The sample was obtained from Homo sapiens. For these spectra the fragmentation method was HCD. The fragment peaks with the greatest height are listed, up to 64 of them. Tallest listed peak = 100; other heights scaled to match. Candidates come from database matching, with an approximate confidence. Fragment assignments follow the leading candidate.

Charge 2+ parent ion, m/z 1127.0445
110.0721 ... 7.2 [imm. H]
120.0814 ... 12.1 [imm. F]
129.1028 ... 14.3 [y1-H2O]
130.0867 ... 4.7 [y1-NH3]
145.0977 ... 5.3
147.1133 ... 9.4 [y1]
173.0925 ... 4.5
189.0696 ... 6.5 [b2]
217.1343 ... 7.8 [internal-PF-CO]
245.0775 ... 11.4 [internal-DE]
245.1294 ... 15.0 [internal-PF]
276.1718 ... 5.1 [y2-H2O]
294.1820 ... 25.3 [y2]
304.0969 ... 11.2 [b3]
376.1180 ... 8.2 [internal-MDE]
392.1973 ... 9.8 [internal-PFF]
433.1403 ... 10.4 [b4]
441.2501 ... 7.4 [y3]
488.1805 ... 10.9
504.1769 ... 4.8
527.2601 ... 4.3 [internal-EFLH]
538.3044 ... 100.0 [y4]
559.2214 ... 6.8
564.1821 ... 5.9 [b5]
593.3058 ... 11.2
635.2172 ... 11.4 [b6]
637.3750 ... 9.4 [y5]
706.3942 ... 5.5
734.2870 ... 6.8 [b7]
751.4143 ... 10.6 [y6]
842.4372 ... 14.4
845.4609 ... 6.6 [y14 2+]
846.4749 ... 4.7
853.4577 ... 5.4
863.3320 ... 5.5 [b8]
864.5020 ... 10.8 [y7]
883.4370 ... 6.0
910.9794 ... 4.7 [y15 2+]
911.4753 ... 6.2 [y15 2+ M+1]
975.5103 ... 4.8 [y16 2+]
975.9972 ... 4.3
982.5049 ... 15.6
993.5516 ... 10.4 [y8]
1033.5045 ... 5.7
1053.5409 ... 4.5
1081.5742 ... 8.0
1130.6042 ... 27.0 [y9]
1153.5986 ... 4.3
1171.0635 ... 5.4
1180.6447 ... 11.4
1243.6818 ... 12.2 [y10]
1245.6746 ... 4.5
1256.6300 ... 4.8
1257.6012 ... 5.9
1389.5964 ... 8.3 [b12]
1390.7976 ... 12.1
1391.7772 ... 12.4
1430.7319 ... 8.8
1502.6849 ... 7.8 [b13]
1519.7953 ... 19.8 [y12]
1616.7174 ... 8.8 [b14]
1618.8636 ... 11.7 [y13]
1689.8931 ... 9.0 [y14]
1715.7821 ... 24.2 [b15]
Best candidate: GMDEMAVEFLHELNVPFFK
Assignment confidence: secure, 99%
Modified residues: none | Elemental formula: C104H153N23O29S2 | Calculated mass: 2252.0646 Da | Mass error: +4.4 ppm | Share of listed intensity explained: 72% | Cleavages seen: 17 of 18 | Source protein: N-acetylneuraminate-9-phosphate synthase (NANS, Q9NR45) | Protein positions: 113-131 | Species: Homo sapiens | Precursor neutral mass: 2252.074 Da | Residues whose order the peaks leave open: G1-M2